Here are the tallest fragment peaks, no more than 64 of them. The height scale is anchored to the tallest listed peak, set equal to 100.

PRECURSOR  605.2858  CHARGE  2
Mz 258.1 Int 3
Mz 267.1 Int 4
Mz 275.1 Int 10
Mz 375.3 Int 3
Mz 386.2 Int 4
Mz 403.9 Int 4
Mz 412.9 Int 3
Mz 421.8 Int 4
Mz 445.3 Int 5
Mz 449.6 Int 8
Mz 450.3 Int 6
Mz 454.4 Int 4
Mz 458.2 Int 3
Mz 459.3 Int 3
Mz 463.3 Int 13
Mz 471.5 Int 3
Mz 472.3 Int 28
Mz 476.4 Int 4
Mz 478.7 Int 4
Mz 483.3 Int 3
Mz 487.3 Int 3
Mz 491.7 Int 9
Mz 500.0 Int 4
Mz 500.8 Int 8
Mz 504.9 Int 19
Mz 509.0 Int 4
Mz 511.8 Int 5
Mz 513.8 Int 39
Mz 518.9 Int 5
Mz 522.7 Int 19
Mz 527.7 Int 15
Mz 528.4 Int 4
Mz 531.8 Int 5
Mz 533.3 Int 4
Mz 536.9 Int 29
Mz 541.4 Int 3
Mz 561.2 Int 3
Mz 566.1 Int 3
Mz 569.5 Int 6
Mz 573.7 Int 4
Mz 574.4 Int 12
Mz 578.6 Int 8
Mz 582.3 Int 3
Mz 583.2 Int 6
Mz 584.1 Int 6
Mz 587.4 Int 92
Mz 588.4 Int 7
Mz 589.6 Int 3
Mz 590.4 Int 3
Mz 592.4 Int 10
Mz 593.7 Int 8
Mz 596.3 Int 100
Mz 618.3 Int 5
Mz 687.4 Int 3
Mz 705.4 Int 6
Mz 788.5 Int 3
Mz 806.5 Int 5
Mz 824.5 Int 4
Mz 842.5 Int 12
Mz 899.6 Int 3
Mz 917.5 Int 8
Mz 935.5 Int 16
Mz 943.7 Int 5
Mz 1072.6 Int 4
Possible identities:
#1 HHETISHTTF 99%
Calculated monoisotopic mass: 1208.5574 Da; Matched intensity: 52%; Bonds covered: 7 of 9; Taxon: Staphylococcus aureus; Measured neutral mass: 1208.557 Da; Stretches of unproven order: T4-I5, S6-H7
Interpreted peaks:
- 267.1: y2
- 275.1: b2
- 386.2: b3-H2O
- 472.3: b8++
- 513.8: b9-H2O++
- 522.7: b9++
- 527.7: y9-H2O++
- 536.9: y9++
- 574.4: y5-H2O
- 592.4: y5
- 596.3: p-H2O++
- 618.3: b5
- 806.5: y7
- 824.5: b7-H2O
- 842.5: b7
- 917.5: y8-H2O
- 935.5: y8
- 943.7: b8
- 1072.6: y9

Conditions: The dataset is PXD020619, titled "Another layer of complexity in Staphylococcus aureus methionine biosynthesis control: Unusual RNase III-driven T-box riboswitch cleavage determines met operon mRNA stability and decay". The biological source of the sample is Staphylococcus aureus subsp. aureus str. Newman. The digesting enzyme was trypsin. Acquired with CID fragmentation. Fragments were measured at unit resolution, so match them within 0.5 m/z.